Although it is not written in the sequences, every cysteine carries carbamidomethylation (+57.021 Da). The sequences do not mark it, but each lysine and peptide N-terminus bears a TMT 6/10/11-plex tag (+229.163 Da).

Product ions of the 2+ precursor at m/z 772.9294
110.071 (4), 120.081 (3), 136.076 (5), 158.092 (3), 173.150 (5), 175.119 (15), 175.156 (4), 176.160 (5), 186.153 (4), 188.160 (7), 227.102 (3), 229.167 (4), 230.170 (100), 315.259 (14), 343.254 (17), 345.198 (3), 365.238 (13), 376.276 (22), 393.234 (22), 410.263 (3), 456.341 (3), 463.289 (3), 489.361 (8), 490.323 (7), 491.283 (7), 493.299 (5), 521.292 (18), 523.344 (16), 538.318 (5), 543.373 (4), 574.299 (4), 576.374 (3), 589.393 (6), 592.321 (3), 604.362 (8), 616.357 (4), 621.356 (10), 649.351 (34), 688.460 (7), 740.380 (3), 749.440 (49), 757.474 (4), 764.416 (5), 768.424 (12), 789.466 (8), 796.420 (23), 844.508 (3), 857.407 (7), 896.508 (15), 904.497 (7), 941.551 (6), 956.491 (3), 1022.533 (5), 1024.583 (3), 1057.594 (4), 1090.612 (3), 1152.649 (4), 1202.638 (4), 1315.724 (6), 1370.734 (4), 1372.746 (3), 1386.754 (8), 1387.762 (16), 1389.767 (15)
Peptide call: YQQFPEFK 99%
Modifications: only the fixed ones; Formula: C69[13C]8H111N13[15N]2O18; Source protein: COX15 homolog, cytochrome c oxidase assembly protein (Yeast), isoform CRA_a (Cox15, A6JHD6); Protein positions: 128-135; Observed mass: 1543.844 Da; Residues the ladder does not order: P5-E6
Annotation:
110.071 4 none
120.081 3 immonium F
136.076 5 immonium Y
158.092 3 none
173.150 5 none
175.119 15 none
175.156 4 none
176.160 5 none
186.153 4 none
188.160 7 none
227.102 3 none
229.167 4 none
230.170 100 whole tag
315.259 14 none
343.254 17 none
345.198 3 none
365.238 13 a1
376.276 22 y1
393.234 22 b1
410.263 3 none
456.341 3 none
463.289 3 none
489.361 8 none
490.323 7 none
491.283 7 none
493.299 5 a2
521.292 18 b2
523.344 16 y2
538.318 5 none
543.373 4 none
574.299 4 none
576.374 3 none
589.393 6 none
592.321 3 none
604.362 8 none
616.357 4 none
621.356 10 a3
649.351 34 b3
688.460 7 none
740.380 3 none
749.440 49 y4
757.474 4 none
764.416 5 precursor-17^2+
768.424 12 a4
789.466 8 none
796.420 23 b4
844.508 3 none
857.407 7 none
896.508 15 y5
904.497 7 none
941.551 6 none
956.491 3 none
1022.533 5 none
1024.583 3 none
1057.594 4 none
1090.612 3 none
1152.649 4 none
1202.638 4 none
1315.724 6 none
1370.734 4 none
1372.746 3 none
1386.754 8 none
1387.762 16 none
1389.767 15 none

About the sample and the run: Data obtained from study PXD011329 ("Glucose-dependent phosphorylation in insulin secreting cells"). The sample was taken from Rattus norvegicus. The sample: strain: INS-1E; material: cell lysate; medium: Krebs-Ringer bicarbonate HEPES buffer; multiplexed conditions: high glucose 16.7 mM and low glucose 2.5 mM at 5, 30 and 60 min. The peptides come from proteins digested with trypsin. The measurements were made on LTQ Orbitrap Elite.